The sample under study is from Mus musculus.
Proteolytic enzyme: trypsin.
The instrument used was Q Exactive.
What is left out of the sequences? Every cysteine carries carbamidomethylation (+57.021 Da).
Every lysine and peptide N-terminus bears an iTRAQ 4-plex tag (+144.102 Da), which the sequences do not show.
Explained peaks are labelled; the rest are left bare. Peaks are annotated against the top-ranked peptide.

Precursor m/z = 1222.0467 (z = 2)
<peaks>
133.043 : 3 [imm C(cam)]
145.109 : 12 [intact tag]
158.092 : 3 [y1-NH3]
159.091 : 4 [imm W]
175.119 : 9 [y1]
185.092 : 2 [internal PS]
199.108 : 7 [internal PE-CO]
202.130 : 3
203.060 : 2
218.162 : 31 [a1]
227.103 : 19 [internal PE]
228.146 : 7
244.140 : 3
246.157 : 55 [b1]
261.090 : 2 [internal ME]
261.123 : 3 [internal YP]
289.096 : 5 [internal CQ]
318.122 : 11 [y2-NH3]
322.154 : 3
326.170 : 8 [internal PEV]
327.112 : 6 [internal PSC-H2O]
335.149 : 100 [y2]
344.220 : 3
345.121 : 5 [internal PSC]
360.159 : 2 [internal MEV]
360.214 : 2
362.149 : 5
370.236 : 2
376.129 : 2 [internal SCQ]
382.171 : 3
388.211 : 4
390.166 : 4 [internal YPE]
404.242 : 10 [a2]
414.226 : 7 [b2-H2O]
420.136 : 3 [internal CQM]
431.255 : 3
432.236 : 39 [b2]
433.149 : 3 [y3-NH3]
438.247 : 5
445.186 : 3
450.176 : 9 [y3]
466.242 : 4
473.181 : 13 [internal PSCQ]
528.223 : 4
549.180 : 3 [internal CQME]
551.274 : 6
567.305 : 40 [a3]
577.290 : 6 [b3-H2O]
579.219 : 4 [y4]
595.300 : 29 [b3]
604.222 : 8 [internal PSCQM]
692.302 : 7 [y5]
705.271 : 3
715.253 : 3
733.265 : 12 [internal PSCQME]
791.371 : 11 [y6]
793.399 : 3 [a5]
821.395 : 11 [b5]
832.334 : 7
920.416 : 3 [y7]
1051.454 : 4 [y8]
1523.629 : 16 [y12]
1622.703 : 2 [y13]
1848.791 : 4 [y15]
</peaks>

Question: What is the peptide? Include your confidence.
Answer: TWYPEVPSCQMEVLEDCR
Reliability: firm
Also possible: none close

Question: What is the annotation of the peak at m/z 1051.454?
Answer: What appears at m/z 1051.454 is y8, namely the last 8 residues (MEVLEDCR), charge 1+.

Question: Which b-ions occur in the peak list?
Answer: b1, b2, b3 and b5.

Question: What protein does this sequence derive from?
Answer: Zona pellucida sperm-binding protein 3 receptor (Zp3r, Q60736), residues 501 to 518.